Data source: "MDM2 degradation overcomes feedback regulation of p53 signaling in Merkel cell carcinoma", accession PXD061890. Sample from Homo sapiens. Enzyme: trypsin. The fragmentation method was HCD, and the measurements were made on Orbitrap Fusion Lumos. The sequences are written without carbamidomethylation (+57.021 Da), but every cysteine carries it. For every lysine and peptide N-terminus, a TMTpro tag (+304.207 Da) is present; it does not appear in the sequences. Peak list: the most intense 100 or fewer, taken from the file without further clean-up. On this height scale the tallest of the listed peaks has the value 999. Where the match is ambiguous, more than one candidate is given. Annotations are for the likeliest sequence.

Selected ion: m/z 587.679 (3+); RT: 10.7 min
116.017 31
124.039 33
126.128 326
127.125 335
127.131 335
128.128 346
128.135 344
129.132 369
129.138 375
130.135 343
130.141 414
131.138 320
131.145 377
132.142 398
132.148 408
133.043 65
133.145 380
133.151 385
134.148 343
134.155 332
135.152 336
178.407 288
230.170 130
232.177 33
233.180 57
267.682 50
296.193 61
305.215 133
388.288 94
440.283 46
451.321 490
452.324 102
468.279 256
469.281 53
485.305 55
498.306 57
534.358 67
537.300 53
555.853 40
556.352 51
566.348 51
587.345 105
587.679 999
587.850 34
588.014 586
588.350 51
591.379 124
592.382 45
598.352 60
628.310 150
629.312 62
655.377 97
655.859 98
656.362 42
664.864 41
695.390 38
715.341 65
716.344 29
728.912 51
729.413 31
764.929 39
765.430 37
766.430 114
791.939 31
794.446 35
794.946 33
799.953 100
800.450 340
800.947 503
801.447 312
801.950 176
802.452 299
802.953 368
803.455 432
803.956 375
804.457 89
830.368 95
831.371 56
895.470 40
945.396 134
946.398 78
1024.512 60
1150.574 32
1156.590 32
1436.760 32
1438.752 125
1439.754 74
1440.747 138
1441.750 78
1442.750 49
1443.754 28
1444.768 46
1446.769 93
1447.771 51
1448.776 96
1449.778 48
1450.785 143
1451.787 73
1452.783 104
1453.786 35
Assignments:
m/z 451.321: y1 +K
m/z 566.348: y2 +D
m/z 695.390: y3 +E
m/z 766.430: y4 +A
m/z 895.470: y5 +E
m/z 1024.512: y6 +E
m/z 498.306: b3²⁺ +KEE
m/z 655.859: b6²⁺ +AED
m/z 587.679: precursor³⁺
m/z 305.215: cleaved tag
m/z 126.128: reporter
m/z 127.125: reporter
m/z 127.131: reporter
m/z 128.128: reporter
m/z 128.135: reporter
m/z 129.132: reporter
m/z 129.138: reporter
m/z 130.135: reporter
m/z 130.141: reporter
m/z 131.138: reporter
m/z 131.145: reporter
m/z 132.142: reporter
m/z 132.148: reporter
m/z 133.145: reporter
m/z 133.151: reporter
m/z 134.148: reporter
m/z 134.155: reporter
m/z 135.152: reporter
m/z 452.324: y1 isotope
m/z 588.014: precursor³⁺ isotope
m/z 588.350: precursor³⁺ 2nd isotope
m/z 656.362: b6²⁺ isotope
Sequences that fit: {"KEEAEDK": "confident"}
Molecular formula: C58[13C]21H132N12[15N]6O25
Monoisotopic mass: 1760.0138 Da
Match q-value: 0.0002
Source protein: Neurofilament heavy polypeptide (NEFH, P12036)
Residues: 894-900
Neutral mass: 1760.015 Da
Order taken from the database: none
Probable second peptide in the scan: YCSDDCGM[+15.9949]K, charge 3, m/z 587.27; its peaks: y2 598.352, b2 628.310, y3 655.377, b3 715.341, b4 830.368, b5 945.396